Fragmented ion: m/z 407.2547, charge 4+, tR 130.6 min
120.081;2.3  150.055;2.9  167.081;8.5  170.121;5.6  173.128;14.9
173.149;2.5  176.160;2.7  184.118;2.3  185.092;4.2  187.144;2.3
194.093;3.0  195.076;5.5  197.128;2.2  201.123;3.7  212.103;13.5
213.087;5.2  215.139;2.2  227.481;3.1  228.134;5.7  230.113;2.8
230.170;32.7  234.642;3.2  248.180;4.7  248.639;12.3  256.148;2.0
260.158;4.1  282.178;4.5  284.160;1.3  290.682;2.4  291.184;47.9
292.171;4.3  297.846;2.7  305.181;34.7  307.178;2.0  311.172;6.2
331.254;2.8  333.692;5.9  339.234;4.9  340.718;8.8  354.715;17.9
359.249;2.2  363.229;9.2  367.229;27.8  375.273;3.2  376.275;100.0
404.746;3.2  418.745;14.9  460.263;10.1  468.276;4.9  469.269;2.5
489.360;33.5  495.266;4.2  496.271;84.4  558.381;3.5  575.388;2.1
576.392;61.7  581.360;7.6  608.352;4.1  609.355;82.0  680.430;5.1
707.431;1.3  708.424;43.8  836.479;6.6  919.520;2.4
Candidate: (tmt)-HEIVQTLSLK(tmt) - secure, 99%
Elemental formula: C68[13C]8H130N16[15N]2O20
Calculated monoisotopic mass: 1624.9918 Da
Precursor mass error: -1.3 ppm
Share of listed intensity explained: 79%
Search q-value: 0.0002
Protein's organism: Homo sapiens
Neutral mass: 1624.990 Da
Order taken from the database: none
Explained peaks:
120.081;2.3(n/a)  150.055;2.9(n/a)  167.081;8.5(n/a)  170.121;5.6(n/a)  173.128;14.9(LS-28 internal)
173.149;2.5(n/a)  176.160;2.7(n/a)  184.118;2.3(b1^2+)  185.092;4.2(n/a)  187.144;2.3(TL-28 internal)
194.093;3.0(n/a)  195.076;5.5(n/a)  197.128;2.2(TL-18 internal)  201.123;3.7(LS internal)  212.103;13.5(QT-18 internal)
213.087;5.2(n/a)  215.139;2.2(TL internal)  227.481;3.1(n/a)  228.134;5.7(VQ internal)  230.113;2.8(QT internal)
230.170;32.7(whole tag)  234.642;3.2(n/a)  248.180;4.7(n/a)  248.639;12.3(b2^2+)  256.148;2.0(n/a)
260.158;4.1(n/a)  282.178;4.5(n/a)  284.160;1.3(n/a)  290.682;2.4(n/a)  291.184;47.9(n/a)
292.171;4.3(n/a)  297.846;2.7(n/a)  305.181;34.7(b3^2+)  307.178;2.0(n/a)  311.172;6.2(n/a)
331.254;2.8(n/a)  333.692;5.9(n/a)  339.234;4.9(a1)  340.718;8.8(n/a)  354.715;17.9(b4^2+)
359.249;2.2(y1-17)  363.229;9.2(n/a)  367.229;27.8(b1)  375.273;3.2(n/a)  376.275;100.0(y1)
404.746;3.2(n/a)  418.745;14.9(b5^2+)  460.263;10.1(b6-18^2+)  468.276;4.9(a2)  469.269;2.5(b6^2+)
489.360;33.5(y2)  495.266;4.2(n/a)  496.271;84.4(b2)  558.381;3.5(y3-18)  575.388;2.1(n/a)
576.392;61.7(y3)  581.360;7.6(a3)  608.352;4.1(n/a)  609.355;82.0(b3)  680.430;5.1(a4)
707.431;1.3(n/a)  708.424;43.8(b4)  836.479;6.6(b5)  919.520;2.4(b6-18)

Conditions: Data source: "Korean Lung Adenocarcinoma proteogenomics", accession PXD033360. Material from Homo sapiens was analysed. The sample was digested using trypsin. Recorded with HCD fragmentation (instrument: Q Exactive).